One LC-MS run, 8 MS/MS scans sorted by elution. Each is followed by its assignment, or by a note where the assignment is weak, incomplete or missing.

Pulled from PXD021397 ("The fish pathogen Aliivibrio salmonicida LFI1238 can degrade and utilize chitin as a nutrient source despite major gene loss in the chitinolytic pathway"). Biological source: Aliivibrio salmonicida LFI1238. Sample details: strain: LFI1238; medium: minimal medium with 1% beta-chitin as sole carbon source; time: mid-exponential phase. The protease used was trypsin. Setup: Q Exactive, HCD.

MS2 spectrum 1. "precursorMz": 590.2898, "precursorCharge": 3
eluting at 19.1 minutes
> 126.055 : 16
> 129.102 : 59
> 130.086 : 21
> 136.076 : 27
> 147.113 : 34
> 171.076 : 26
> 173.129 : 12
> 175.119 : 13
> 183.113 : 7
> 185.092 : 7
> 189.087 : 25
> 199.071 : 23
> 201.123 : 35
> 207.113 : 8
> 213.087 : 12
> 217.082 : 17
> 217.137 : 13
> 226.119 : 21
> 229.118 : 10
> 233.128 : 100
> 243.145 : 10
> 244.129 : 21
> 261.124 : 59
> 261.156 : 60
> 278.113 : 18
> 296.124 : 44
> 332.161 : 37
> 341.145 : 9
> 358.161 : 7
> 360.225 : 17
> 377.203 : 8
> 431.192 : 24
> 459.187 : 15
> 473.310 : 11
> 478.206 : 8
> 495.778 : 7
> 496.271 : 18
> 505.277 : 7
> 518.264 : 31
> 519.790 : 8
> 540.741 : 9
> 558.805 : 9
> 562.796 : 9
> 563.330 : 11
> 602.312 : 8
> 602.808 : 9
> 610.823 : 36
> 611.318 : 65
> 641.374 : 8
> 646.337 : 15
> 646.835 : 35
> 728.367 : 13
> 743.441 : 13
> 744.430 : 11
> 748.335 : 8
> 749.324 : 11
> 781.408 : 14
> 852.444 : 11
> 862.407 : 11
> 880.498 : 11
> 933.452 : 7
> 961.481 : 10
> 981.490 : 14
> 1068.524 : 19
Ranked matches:
  ESPYAPDQ[Deamidated]HGNVLVNK: probable, 95%
Calculated mass: 1767.8428 Da
Precursor mass error: +2.7 ppm
Share of listed intensity explained: 49%
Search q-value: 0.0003
Protein match: Bisucaberin biosynthesis protein C (bibC, B6EP94)
Observed mass: 1767.848 Da
Annotation:
129.10  y1-H2O
130.09  y1-NH3
136.08  Imm-Y
147.11  y1
189.09  a2
199.07  b2-H2O
217.08  b2
243.15  y2-H2O
244.13  y2-NH3
261.16  y2
296.12  b3-H2O
332.16  int(PYA)
360.23  y3
459.19  b4-H2O
473.31  y4
505.28  y9^2
518.26  y14^3
562.80  y10^2
602.31  y11-H2O^2
602.81  y11-NH3^2
611.32  y11^2
646.84  y12^2
728.37  y13^2
743.44  y7
880.50  y8

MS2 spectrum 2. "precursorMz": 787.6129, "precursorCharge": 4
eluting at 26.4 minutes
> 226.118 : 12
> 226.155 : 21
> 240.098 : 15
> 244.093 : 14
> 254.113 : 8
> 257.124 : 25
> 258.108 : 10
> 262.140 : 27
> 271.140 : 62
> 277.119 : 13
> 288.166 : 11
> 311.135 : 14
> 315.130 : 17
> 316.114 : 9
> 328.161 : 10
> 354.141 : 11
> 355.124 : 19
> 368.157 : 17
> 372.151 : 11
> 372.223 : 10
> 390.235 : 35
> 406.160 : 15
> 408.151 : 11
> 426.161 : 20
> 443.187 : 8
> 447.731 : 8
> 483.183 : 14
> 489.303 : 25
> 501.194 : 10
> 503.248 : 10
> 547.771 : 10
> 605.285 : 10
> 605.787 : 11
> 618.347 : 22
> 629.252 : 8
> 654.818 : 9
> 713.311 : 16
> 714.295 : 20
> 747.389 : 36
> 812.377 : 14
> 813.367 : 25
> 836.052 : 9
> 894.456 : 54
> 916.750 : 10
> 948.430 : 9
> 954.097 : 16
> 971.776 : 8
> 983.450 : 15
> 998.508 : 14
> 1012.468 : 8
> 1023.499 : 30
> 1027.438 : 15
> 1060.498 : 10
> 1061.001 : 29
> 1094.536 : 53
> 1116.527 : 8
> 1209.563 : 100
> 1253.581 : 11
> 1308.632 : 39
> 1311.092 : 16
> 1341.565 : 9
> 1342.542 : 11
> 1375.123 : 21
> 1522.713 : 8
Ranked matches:
  AQAQGADAGEQPKQ[Deamidated]EDDVVDAEFEEVKDK: probable, 95%
Calculated mass: 3146.4164 Da
Precursor mass error: +1.9 ppm
Share of listed intensity explained: 77%
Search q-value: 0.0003
Protein match: Chaperone protein DnaK (dnaK, B6EKA1)
Observed mass: 3146.422 Da
Annotation:
226.12  int(QP)
226.16  int(PK)
240.10  int(EQ-H2O)
244.09  int(GAD)
254.11  b3-NH3
257.12  int(AQG)
258.11  int(EQ)
262.14  y2
271.14  b3
277.12  int(EF)
315.13  int(GEQ)
316.11  int(DAE)
328.16  int(QAQ)
372.15  int(QGAD)
372.22  y3-H2O
390.24  y3
406.16  int(EFE)
447.73  y7^2
489.30  y4
503.25  y8-H2O^2
547.77  y9^2
605.29  y10^2
605.79  y10^2+i
618.35  y5
654.82  y11^2
714.30  int(PKQ[Deamidated]EDD)
747.39  y6
812.38  y21^3
836.05  y22^3
894.46  y7
948.43  y16^2
983.45  y27^3
1012.47  y17^2
1023.50  y8
1027.44  b11
1061.00  y18^2
1094.54  y9
1209.56  y10
1253.58  y22^2
1308.63  y11
1311.09  y23^2
1375.12  y25^2
1522.71  y13

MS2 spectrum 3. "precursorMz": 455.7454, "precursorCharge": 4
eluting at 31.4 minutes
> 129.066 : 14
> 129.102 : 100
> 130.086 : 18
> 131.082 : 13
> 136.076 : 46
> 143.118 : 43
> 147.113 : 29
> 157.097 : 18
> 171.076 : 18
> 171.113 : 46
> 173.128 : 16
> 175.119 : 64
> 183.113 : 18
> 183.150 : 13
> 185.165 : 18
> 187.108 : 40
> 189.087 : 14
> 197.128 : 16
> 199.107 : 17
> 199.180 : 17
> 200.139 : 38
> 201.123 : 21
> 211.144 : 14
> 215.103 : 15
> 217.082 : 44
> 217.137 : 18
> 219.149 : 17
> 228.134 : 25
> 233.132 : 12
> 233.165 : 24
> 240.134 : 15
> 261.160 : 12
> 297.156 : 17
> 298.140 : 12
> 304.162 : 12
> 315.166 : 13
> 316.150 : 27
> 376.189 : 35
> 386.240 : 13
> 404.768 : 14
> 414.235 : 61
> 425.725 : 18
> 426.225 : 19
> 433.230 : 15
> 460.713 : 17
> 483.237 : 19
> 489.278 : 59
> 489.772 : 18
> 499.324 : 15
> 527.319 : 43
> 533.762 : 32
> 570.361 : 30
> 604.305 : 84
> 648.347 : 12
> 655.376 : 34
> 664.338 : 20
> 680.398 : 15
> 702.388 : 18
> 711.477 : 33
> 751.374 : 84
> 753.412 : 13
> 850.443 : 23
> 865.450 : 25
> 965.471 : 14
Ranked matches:
  KADVLAGVTDVFN[Deamidated]GKER: secure, 99%
Calculated mass: 1818.9476 Da
Precursor mass error: +2.7 ppm
Share of listed intensity explained: 64%
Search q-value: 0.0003
Protein match: Peptidyl-prolyl cis-trans isomerase (fkpA, B6EPR0)
Observed mass: 1818.952 Da
Annotation:
129.07  int(AG)
129.10  int(GV-CO)
157.10  int(GV)
173.13  int(VT-CO)
175.12  y1
183.11  b2-NH3
187.11  int(DV-CO)
189.09  int(TD-CO)
199.11  b4-NH3^2
200.14  b2
201.12  int(VT)
215.10  int(DV)
217.08  int(TD)
228.13  int(AGV)
297.16  b3-H2O
298.14  b3-NH3
304.16  y2
315.17  b3
316.15  int(VTD)
376.19  y6^2
386.24  a4
414.24  b4
425.73  y7^2
426.23  y7^2+i
483.24  y8^2
489.28  y4
499.32  a5
527.32  b5
533.76  y9^2
604.31  y5
655.38  b7
751.37  y6
850.44  y7
965.47  y8

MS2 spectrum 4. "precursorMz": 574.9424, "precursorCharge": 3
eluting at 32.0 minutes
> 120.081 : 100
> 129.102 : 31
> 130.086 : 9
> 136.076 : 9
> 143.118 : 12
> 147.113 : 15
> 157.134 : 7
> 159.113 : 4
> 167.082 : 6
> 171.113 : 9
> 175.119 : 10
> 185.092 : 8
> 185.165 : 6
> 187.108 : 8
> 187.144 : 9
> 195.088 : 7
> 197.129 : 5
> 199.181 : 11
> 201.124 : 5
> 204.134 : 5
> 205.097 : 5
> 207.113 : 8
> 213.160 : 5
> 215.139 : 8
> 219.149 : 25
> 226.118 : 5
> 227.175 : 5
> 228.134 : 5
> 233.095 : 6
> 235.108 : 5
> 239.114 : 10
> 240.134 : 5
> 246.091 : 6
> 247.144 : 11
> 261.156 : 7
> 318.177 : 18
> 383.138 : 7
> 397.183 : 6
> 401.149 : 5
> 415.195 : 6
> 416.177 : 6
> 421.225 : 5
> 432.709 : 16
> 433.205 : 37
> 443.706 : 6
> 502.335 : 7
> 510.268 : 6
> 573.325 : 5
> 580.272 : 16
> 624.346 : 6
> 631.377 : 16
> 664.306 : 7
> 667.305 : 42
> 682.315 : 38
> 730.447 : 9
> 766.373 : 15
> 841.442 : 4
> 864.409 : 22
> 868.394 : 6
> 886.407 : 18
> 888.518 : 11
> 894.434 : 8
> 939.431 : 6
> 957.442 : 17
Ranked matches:
  HTGTLGDFGAVSFN[Deamidated]GNK: secure, 99%
Calculated mass: 1721.8009 Da
Precursor mass error: +2.6 ppm
Share of listed intensity explained: 67%
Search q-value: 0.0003
Protein match: DegT/DnrJ/EryC1/StrS aminotransferase (VSAL_I0171, B6EPC8)
Observed mass: 1721.805 Da
Annotation:
120.08  Imm-F
129.10  y1-H2O
130.09  y1-NH3
143.12  int(LG-CO)
147.11  y1
159.11  int(VS-CO)
171.11  int(LG)
187.11  int(VS)
187.14  int(TL-CO)
197.13  int(TL-H2O)
205.10  int(FG)
207.11  int(SF-CO)
215.14  int(TL)
228.13  int(GAV)
235.11  int(SF)
239.11  b2
261.16  y2
318.18  y3
397.18  b4
415.20  b8^2
416.18  y4-NH3
433.21  y4
443.71  b9^2
510.27  b5
580.27  y5
664.31  b7-H2O
667.31  y6
682.32  b7
766.37  y7
868.39  b9-H2O
886.41  b9
894.43  y9
939.43  b10-H2O
957.44  b10

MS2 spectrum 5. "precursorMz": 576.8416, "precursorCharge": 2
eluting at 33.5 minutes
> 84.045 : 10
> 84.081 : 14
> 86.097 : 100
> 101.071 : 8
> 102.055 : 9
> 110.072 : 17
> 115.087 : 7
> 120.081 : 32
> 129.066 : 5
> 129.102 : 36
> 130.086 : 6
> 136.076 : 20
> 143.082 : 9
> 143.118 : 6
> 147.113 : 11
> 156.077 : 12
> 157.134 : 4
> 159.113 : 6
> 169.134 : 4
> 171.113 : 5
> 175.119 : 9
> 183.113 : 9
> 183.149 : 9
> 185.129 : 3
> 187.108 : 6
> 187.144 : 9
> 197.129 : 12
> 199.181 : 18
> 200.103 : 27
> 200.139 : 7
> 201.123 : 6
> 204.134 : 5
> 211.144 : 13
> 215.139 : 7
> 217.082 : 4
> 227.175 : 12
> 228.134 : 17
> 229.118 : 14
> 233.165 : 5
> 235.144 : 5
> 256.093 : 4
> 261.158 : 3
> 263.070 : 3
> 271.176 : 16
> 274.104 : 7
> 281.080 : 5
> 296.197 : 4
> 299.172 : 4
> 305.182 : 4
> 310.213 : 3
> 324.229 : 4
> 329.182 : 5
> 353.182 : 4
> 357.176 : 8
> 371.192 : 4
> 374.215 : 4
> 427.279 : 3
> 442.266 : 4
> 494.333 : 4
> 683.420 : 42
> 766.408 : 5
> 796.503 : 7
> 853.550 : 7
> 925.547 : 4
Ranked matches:
  GAVELPLVAQR: secure, 99%
Calculated mass: 1151.6663 Da
Precursor mass error: +2.1 ppm
Share of listed intensity explained: 37%
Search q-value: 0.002
Protein match: 6,7-dimethyl-8-ribityllumazine synthase (ribH, B6EI99)
Observed mass: 1151.669 Da
Annotation:
84.05  Imm-E-H2O
86.10  Imm-L/I
101.07  a2
102.06  Imm-E
129.07  b2
175.12  y1
200.14  a3
228.13  b3
299.17  int(VAQ)
310.21  int(PLV)
324.23  int(LPL)
329.18  a4
357.18  b4
374.22  y3
683.42  y6
796.50  y7
925.55  y8

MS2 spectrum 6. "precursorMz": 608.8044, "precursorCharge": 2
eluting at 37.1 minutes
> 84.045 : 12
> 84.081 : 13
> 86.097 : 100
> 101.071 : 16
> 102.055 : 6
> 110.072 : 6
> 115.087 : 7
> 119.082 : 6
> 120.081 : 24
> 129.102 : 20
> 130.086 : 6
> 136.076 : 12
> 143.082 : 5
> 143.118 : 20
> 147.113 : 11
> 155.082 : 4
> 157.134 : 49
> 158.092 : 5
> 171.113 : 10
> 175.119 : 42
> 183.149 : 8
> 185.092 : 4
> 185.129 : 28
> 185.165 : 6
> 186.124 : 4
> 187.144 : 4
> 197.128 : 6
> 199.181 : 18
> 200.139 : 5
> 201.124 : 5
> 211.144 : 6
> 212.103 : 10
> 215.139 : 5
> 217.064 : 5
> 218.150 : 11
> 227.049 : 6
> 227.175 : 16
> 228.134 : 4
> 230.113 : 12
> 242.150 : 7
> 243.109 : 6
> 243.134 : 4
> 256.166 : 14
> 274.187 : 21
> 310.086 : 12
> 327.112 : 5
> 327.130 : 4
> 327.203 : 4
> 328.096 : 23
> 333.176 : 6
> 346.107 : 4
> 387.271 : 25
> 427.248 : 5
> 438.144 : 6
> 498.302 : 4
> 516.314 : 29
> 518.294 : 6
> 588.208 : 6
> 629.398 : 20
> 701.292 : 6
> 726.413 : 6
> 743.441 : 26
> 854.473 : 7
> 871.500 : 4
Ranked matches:
  C[Pyro-carbamidomethyl]TTQNLEIVR: favoured, 75%
Observed mass: 1215.594 Da
Annotation:
84.05  Imm-E-H2O
86.10  Imm-L/I
101.07  Imm-Q
102.06  Imm-E
158.09  y1-NH3
175.12  y1
200.14  int(NL-CO)
212.10  int(TQ-H2O)
215.14  int(LE-CO)
217.06  a2
227.05  b2-H2O
228.13  int(NL)
230.11  int(TQ)
243.11  int(QN)
243.13  int(LE)
274.19  y2
328.10  b3-H2O
346.11  b3
387.27  y3
427.25  y7-H2O^2
498.30  y4-H2O
516.31  y4
588.21  b5
629.40  y5
701.29  b6
726.41  y6-NH3
743.44  y6
854.47  y7-NH3
871.50  y7

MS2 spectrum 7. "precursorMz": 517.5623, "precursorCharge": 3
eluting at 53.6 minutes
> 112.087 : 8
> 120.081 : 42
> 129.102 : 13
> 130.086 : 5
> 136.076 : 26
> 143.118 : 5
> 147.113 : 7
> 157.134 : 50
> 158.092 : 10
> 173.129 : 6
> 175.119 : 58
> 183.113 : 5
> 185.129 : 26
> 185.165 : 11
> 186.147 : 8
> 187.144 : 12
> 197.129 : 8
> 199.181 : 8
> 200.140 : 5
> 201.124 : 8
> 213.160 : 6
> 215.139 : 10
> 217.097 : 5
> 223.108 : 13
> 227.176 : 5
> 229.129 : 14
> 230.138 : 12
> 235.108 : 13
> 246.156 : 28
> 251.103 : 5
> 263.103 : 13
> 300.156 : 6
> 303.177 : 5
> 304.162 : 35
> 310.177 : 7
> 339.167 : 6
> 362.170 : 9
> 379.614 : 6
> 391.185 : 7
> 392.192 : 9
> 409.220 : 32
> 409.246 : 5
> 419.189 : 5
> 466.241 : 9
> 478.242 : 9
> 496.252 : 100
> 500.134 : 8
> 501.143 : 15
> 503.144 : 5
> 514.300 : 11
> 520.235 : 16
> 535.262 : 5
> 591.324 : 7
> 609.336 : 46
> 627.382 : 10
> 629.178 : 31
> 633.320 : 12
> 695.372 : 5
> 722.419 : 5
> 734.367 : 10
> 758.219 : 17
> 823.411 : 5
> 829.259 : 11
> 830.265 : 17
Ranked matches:
  LADFEEALLSYAR with an iron(III) ion in place of three protons (+52.911 Da); the site is not settled: probable, 90%
Protein match: ATP synthase subunit alpha (atpA, B6EHT9)
Observed mass: 1549.665 Da
Annotation:
112.09  Imm-R-NH3
120.08  Imm-F
136.08  Imm-Y
157.13  a2
158.09  y1-NH3
173.13  int(LS-CO)
175.12  y1
183.11  int(LS-H2O)
185.13  b2
199.18  int(LL-CO)
201.12  int(LS)
223.11  int(SY-CO)
227.18  int(LL)
229.13  y2-NH3
235.11  int(YA)
246.16  y2
251.10  int(SY)
392.19  y3-NH3
409.22  y3
478.24  y4-H2O
496.25  y4
500.13  b4
591.32  y5-H2O
609.34  y5
629.18  b5
722.42  y6
758.22  b6
829.26  b7

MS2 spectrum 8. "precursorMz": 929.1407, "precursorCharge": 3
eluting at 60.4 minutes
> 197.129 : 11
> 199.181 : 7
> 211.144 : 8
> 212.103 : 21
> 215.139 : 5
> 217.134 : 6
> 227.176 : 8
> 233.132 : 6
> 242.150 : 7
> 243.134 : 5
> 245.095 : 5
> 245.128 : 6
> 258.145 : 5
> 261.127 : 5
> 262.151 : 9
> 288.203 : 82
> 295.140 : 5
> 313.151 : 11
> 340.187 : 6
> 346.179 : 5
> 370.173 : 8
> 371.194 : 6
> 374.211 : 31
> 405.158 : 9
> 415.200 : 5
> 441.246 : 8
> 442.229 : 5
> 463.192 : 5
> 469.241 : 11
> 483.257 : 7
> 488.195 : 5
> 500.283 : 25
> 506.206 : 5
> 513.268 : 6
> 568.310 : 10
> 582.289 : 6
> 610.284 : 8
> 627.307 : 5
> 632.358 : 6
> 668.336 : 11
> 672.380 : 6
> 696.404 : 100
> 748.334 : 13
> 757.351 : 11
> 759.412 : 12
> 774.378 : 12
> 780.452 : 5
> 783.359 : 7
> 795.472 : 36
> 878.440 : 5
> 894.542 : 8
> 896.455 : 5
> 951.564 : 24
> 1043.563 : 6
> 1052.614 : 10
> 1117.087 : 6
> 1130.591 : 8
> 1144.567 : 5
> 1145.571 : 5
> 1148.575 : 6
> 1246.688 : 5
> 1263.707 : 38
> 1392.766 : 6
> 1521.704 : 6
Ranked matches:
  AGIEAANFPFC[Carbamidomethyl]TIEPNTGVVPVPDLR isolated at M+1: secure, 99%
Calculated mass: 2783.3953 Da
Share of listed intensity explained: 72%
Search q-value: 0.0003
Protein match: Ribosome-binding ATPase YchF (engD, B6EHG9)
Observed mass: 2784.400 Da (M+1 peak)
Annotation:
197.13  int(VP)
212.10  int(PN)
215.14  int(TI)
217.13  int(FP-CO)
242.15  b3
243.13  int(IE)
245.13  int(FP)
258.15  int(TGV)
288.20  y2
295.14  int(PNT-H2O)
313.15  int(PNT)
340.19  int(IEP)
370.17  int(PNTG)
371.19  b4
405.16  int(PFC[Carbamidomethyl])
442.23  b5
469.24  int(PNTGV)
483.26  y4-NH3
500.28  y4
506.21  int(PFC[Carbamidomethyl]T)
513.27  b6
568.31  int(PNTGVV)
610.28  b7-NH3
627.31  b7
632.36  y12^2
696.40  y6
748.33  int(PFC[Carbamidomethyl]TIE)
757.35  b8-NH3
774.38  b8
795.47  y7
894.54  y8
951.56  y9
1052.61  y10
1246.69  y12-NH3
1263.71  y12
1521.70  b14